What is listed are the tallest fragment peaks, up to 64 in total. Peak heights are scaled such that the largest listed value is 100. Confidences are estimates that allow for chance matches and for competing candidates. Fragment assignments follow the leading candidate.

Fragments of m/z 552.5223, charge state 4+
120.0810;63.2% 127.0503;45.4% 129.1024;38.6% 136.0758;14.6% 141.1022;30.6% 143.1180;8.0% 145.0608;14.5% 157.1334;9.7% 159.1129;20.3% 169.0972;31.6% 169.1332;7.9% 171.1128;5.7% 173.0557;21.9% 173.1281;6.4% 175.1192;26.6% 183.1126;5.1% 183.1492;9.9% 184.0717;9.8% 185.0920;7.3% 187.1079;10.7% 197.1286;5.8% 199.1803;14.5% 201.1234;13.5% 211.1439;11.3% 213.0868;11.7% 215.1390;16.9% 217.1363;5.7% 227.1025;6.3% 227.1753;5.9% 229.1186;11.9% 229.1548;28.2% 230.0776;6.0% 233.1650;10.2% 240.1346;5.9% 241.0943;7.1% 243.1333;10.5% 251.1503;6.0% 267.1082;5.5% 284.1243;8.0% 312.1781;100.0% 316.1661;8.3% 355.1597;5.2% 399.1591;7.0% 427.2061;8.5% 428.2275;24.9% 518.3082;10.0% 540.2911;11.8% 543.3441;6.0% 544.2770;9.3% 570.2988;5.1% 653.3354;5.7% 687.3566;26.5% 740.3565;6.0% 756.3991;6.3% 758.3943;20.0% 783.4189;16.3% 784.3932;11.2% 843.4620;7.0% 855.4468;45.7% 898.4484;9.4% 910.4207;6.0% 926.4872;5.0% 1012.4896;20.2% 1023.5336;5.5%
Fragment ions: 175.1192 y(1); 312.1781 y(2); 427.2061 y(3); 540.2911 y(4); 687.3566 y(5); 758.3943 y(6); 855.4468 y(7); 428.2275 y(7)++; 926.4872 y(8); 1023.5336 y(9); 173.0557 b(2); 230.0776 b(3); 145.0608 a(2); 240.1346 int. APA; 284.1243 int. DPA; 316.1661 int. PAF; 544.2770 int. PAFID; 570.2988 int. PLMLD; 120.0810 imm(F)
Suggested sequence: GDGGDGRPLMLDPAPAFIDHR (prob. 0.99)
Error: +0.5 ppm; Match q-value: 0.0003; Observed mass: 2206.060 Da

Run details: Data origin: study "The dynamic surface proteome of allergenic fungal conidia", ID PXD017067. Recorded for this sample: organism: Alternaria alternata; material: resting conidia. Digested with trypsin. Instrument of acquisition: Q Exactive.